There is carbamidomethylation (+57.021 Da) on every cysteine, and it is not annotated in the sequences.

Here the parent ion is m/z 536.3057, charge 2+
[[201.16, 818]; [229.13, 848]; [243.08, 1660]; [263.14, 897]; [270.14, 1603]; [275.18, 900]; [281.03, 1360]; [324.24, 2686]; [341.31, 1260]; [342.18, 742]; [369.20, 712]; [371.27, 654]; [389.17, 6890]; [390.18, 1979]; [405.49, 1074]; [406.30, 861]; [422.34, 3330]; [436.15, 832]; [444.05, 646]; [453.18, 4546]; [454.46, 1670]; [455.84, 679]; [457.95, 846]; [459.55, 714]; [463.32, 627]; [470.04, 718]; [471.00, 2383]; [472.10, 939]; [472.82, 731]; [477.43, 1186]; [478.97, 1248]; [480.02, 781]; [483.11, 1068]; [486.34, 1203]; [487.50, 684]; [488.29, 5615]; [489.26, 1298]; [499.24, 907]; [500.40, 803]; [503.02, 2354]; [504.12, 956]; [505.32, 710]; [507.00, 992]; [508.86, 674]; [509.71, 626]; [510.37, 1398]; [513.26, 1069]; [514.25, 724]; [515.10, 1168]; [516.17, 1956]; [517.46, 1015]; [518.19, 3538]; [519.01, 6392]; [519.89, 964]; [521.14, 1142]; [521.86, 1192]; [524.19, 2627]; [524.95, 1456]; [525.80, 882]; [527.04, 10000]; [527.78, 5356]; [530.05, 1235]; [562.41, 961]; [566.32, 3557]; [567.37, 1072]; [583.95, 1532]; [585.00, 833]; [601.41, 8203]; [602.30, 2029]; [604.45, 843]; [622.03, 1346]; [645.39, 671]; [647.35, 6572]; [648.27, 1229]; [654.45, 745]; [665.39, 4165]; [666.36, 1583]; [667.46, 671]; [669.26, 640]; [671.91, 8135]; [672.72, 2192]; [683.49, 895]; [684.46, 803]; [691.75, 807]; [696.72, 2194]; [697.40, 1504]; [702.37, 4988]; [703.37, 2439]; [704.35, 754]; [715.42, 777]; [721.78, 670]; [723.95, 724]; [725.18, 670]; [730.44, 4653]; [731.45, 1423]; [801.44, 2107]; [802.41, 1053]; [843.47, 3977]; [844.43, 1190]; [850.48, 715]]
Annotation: 201.16 a2, 229.13 b2, 275.18 y3, 324.24 b3-H2O, 371.27 y4-H2O, 389.17 y4, 390.18 y4 M+1, 422.34 y8++, 453.18 b4-H2O, 488.29 y5, 489.26 y5 M+1, 527.04 precursor-H2O++, 566.32 b5-H2O, 567.37 b5-H2O M+1, 601.41 y6, 602.30 y6 M+1, 665.39 b6-H2O, 666.36 b6-H2O M+1, 730.44 y7, 731.45 y7 M+1, 843.47 y8, 844.43 y8 M+1, 850.48 b8-H2O
ID: EVLELVNAGK
Posterior probability: 99%
Monoisotopic mass: 1070.5972 Da
Precursor error: -0.3 ppm
Source protein: phosphoribosylformylglycinamidine cyclo-ligase (KP509_10G015700, A0A8T2TV58)
Species: Ceratopteris richardii
Measured neutral mass: 1070.597 Da

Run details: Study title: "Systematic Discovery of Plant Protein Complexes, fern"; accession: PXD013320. Taxonomy: Ceratopteris richardii. The digestion used trypsin. Tandem mass spectra were obtained on Orbitrap Fusion. Fragment tolerance: 0.5 m/z.